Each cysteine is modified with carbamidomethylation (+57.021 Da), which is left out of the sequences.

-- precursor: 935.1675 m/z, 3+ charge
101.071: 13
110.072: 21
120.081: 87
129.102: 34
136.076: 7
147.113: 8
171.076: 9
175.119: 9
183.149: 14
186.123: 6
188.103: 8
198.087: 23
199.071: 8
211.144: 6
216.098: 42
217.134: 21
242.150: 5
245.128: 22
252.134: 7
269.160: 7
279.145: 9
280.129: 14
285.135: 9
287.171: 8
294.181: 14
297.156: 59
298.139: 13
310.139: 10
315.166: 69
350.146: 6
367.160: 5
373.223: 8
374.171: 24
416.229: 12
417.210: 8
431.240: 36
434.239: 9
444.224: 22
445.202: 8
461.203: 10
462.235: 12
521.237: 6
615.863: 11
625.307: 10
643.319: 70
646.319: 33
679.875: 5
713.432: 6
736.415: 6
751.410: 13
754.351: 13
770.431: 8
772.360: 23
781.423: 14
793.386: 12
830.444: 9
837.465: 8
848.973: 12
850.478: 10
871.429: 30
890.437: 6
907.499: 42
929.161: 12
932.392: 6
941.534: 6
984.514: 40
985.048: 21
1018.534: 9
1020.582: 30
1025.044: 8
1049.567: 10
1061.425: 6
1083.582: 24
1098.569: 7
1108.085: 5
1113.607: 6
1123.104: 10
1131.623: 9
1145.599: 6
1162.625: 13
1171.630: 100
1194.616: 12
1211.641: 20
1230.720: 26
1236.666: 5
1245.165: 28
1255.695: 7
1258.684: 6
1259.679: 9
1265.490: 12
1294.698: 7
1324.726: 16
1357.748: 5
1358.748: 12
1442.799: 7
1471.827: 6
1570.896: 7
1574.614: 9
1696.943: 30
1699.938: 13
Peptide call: QSVFPFESGKPFKIQVLVEPDHFK
Confidence in the match: very strong
Runners-up: none found
Mods: none
Formula: C134H199N31O35
Monoisotopic mass: 2802.4745 Da
Mass error: +2.2 ppm
Matched intensity: 71%
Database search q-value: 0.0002
Ions assigned:
| m/z | ion |
|---|---|
| 101.071 | a1 |
| 110.072 | imm(H) |
| 120.081 | imm(F) |
| 129.102 | y1-H2O |
| 147.113 | y1 |
| 186.123 | internal GK |
| 188.103 | a2 |
| 198.087 | b2-H2O |
| 199.071 | b2-NH3 |
| 216.098 | b2 |
| 217.134 | internal FP-CO |
| 242.150 | internal IQ |
| 245.128 | internal FP |
| 285.135 | internal HF |
| 287.171 | a3 |
| 294.181 | y2 |
| 297.156 | b3-H2O |
| 298.139 | b3-NH3 |
| 315.166 | b3 |
| 350.146 | internal PDH |
| 373.223 | internal KPF |
| 374.171 | internal PFE |
| 431.240 | y3 |
| 434.239 | a4 |
| 444.224 | b4-H2O |
| 461.203 | internal PFES |
| 462.235 | b4 |
| 521.237 | internal FPFE |
| 625.307 | y5-H2O |
| 643.319 | y5 |
| 646.319 | internal PFESGK |
| 713.432 | internal PFKIQV |
| 754.351 | y6-H2O |
| 772.360 | y6 |
| 830.444 | y21+++ |
| 848.973 | y14++ |
| 871.429 | y7 |
| 929.161 | p-H2O+++ |
| 941.534 | y16++ |
| 984.514 | y8 |
| 985.048 | y17++ |
| 1049.567 | y18++ |
| 1083.582 | y9 |
| 1123.104 | y19++ |
| 1162.625 | y20-H2O++ |
| 1171.630 | y20++ |
| 1194.616 | y10-NH3 |
| 1211.641 | y10 |
| 1245.165 | y21++ |
| 1294.698 | y22++ |
| 1324.726 | y11 |
| 1696.943 | y14 |

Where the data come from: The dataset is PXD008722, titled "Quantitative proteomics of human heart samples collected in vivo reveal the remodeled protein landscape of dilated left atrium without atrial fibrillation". The material is from Homo sapiens. Proteins were digested with trypsin. The instrument was Q Exactive, and the fragmentation method was HCD.